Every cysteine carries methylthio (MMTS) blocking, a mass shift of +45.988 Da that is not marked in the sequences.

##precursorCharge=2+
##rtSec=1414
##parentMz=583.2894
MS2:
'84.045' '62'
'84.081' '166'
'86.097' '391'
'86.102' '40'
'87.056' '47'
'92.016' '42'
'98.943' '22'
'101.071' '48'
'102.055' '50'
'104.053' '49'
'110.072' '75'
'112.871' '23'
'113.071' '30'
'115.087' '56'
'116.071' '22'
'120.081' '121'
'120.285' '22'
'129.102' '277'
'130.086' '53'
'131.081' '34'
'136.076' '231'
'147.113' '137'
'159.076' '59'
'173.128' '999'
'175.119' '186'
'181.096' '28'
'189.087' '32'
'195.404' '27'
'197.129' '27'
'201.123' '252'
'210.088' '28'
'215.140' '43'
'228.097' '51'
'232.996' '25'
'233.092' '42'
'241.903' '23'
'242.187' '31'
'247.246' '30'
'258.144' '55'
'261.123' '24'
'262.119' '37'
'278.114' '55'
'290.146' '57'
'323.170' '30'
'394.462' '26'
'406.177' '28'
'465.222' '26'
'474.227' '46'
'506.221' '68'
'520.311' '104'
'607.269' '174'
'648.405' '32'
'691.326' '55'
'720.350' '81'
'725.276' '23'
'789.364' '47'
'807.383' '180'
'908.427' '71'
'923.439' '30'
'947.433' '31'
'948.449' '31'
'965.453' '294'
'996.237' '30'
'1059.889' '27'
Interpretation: SLGTSLTSEDR
Match confidence: firm, 99%
Chemical formula: C46H80N14O21; Precursor error: +1.7 ppm; Share of listed intensity explained: 58%; Bonds covered: 8 of 10; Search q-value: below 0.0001; Protein match: LOW QUALITY PROTEIN: uncharacterized protein LOC103520694 (LOC103520694, A0A3Q0JK34); Residues whose order the peaks leave open: S1-L2, S8-E9
Fragment assignments:
175.119 y1
290.146 y2
506.221 y4
607.269 y5
720.350 y6
807.383 y7
908.427 y8
965.453 y9
201.123 b2
258.144 b3
947.433 y9-H2O
474.227 y9-H2O++
173.128 a2
131.081 internal GT-CO
159.076 internal GT
189.087 internal TS
197.129 internal LT-H2O
215.140 internal LT
84.045 imm(E-H2O)
86.097 imm(L/I)
102.055 imm(E)

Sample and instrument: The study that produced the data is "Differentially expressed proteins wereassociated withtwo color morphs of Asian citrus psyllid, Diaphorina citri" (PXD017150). The sample was obtained from Diaphorina citri. Digestion enzyme: trypsin. Data were collected on Q Exactive.